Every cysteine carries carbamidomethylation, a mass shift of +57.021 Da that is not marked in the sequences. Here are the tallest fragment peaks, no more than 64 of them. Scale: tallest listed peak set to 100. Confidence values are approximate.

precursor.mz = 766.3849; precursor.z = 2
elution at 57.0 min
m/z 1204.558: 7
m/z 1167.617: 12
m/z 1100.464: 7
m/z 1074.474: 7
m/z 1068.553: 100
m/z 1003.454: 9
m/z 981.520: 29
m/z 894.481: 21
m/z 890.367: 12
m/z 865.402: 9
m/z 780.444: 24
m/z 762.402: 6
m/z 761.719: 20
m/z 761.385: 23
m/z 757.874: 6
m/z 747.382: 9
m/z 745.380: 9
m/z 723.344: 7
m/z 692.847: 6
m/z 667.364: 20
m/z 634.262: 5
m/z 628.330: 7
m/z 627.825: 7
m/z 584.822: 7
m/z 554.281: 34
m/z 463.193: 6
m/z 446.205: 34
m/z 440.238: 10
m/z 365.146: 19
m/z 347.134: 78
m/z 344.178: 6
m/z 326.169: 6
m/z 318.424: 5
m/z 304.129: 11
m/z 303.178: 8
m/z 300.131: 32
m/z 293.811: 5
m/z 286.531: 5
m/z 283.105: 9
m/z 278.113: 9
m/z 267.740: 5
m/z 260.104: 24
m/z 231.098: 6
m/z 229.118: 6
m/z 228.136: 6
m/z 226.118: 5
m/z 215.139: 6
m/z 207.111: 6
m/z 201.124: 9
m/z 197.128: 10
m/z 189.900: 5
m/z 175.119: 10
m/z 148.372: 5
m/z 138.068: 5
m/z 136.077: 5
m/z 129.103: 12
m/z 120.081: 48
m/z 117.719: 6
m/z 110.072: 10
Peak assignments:
mz,ion
175.119,y1
303.178,y2
440.238,y3
554.281,y4
667.364,y5
780.444,y6
894.481,y7
981.520,y8
1068.553,y9
1167.617,y10
627.825,y11++
278.113,b2
365.146,b3
865.402,b8
692.847,y12-NH3++
260.104,b2-H2O
347.134,b3-H2O
446.205,b4-H2O
757.874,precursor-NH3++
228.136,int. NL
110.072,immonium H
120.081,immonium F
628.330,y11++ M+1
Match: [Carbamyl]-SFSVSSNLINHQR - 99%
PTMs: carbamylation on the N-terminus; Molecular formula: C64H102N22O22; Calculated monoisotopic mass: 1530.7539 Da; Error: +0.9 ppm; Matched intensity: 64%; Protein: Zinc finger protein 629 (ZNF629, Q9UEG4); Residues: 410-422; Organism: Homo sapiens; Observed mass: 1530.755 Da; Residues whose order the peaks leave open: S1-F2

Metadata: Species sampled: Homo sapiens. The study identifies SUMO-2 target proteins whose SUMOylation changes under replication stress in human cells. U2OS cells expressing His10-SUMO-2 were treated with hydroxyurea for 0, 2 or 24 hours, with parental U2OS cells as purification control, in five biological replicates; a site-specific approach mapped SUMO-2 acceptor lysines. Conditions of this sample: strain: U2OS; treatment: hydroxyurea; time: 2 h; extract: His10-SUMO-2 conjugate purification (denaturing). Protein digestion was performed with trypsin. Fragmentation = HCD.